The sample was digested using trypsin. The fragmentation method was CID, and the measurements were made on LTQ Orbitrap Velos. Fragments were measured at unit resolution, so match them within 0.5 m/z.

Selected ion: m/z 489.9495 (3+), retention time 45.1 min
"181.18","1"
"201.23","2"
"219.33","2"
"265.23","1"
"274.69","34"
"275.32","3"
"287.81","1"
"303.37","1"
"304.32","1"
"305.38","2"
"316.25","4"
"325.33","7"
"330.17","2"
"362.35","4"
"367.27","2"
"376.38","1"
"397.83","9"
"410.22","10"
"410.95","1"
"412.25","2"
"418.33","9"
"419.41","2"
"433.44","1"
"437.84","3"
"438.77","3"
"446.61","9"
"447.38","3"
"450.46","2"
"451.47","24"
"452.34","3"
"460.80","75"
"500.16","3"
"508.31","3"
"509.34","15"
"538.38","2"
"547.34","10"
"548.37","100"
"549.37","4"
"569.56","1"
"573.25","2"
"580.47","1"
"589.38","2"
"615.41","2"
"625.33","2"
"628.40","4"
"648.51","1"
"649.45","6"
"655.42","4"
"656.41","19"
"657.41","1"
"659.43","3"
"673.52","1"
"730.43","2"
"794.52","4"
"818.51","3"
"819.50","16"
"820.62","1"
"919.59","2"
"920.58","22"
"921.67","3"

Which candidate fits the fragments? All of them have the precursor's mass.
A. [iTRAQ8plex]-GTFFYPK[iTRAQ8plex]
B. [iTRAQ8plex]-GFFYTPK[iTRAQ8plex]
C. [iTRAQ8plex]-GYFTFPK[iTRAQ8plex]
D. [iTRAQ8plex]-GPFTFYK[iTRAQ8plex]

B
Looking at matched b and y ions, we get 5 for A, 10 for B, 5 for C and 2 for D.

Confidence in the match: firm, 98%
Fragment matches:
548.37,y2
460.80,b5++
274.69,y2++
451.47,y1
920.58,b5
656.41,b3
819.50,b4
509.34,b2 or b6++
410.22,b4++
397.83,y4-H2O++
325.33,y3++
649.45,y3
794.52,y4-H2O
549.37,y2 isotope
362.35,b1
628.40,a3
921.67,b5 isotope
452.34,y1 isotope
820.62,b4 isotope
657.41,b3 isotope